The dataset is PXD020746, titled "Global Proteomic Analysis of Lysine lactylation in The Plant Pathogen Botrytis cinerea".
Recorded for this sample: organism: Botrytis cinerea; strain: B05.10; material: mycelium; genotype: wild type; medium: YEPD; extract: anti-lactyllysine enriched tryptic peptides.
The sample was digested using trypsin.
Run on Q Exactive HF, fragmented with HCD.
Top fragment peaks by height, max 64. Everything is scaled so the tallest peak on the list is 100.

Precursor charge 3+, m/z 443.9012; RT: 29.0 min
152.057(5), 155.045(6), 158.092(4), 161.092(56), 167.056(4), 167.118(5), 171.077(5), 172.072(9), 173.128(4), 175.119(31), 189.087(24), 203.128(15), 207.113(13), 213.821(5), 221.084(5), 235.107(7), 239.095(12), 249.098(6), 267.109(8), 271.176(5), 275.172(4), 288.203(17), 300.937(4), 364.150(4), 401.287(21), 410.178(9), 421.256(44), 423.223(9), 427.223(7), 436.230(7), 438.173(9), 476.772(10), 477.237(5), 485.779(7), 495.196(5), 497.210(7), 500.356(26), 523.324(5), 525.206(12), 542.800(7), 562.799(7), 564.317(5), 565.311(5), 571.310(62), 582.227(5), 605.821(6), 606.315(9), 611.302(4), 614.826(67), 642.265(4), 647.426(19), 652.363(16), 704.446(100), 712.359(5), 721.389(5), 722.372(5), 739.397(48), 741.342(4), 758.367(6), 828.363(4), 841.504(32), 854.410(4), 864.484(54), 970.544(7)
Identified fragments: y1-17 = 158.092, a2 = 161.092, b2-18 = 171.077, GN internal = 172.072, y1 = 175.119, b2 = 189.087, EH-18 internal = 249.098, EH internal = 267.109, y2-17 = 271.176, y2 = 288.203, y3 = 401.287, y7(2+) = 421.256, GNEH internal = 438.173, y8-18(2+) = 476.772, y8(2+) = 485.779, y4 = 500.356, y9(2+) = 542.800, y10-17(2+) = 562.799, y10(2+) = 571.310, y11-18(2+) = 605.821, y11-17(2+) = 606.315, y11(2+) = 614.826, y5 = 647.426, y6 = 704.446, y7 = 841.504, y8 = 970.544
Best match: TSGNEHGFVILR, probability 99%
PTMs: none
Monoisotopic mass: 1328.6837 Da
Explained intensity: 64%
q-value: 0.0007
Stretches of unproven order: none